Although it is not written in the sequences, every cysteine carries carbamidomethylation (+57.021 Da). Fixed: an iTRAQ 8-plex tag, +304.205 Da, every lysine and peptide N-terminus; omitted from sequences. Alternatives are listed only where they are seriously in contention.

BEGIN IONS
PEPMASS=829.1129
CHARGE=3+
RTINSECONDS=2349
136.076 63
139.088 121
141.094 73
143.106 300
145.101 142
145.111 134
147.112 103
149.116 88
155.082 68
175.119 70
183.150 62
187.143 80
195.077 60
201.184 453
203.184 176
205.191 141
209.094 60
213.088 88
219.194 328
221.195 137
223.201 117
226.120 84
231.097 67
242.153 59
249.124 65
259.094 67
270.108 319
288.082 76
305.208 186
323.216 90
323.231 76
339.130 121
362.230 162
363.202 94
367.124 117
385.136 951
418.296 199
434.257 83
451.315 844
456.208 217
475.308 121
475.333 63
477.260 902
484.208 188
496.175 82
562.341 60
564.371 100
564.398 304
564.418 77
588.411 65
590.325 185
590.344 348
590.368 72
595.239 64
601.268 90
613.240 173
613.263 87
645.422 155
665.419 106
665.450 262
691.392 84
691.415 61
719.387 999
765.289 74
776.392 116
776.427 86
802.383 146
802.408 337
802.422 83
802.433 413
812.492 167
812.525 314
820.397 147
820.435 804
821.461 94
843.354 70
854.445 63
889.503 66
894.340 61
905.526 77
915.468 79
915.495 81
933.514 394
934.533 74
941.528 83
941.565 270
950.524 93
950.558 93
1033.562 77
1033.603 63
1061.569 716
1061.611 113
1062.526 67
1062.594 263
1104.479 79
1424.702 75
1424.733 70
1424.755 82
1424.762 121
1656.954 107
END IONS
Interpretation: GDLETLQPGDDVEFTIK - secure, 99%
Modifications: only the fixed ones
Formula: C96[13C]14H177N25[15N]2O37
Precursor mass error: -1.6 ppm
Matched intensity: 46%
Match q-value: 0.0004
Protein's organism: Felis catus
Precursor neutral mass: 2484.317 Da
Peak labels: [(270.108, "internal PGD"), (288.082, "internal GDD"), (362.230, "b1"), (385.136, "internal PGDD"), (451.315, "y1"), (477.260, "b2"), (562.341, "a3"), (564.398, "y2"), (590.344, "b3"), (665.450, "y3"), (691.392, "a4"), (719.387, "b4"), (802.422, "b5-H2O"), (812.525, "y4"), (820.435, "b5"), (905.526, "a6"), (915.495, "b6-H2O"), (933.514, "b6"), (941.565, "y5"), (1061.569, "b7"), (1424.755, "y10")]

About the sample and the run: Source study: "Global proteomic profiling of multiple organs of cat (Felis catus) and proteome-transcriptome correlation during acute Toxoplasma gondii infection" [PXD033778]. Sampled organism(s): Felis catus. Recorded for this sample: time: 7 days post-infection. The peptides result from digestion with trypsin. Recorded on TripleTOF 5600.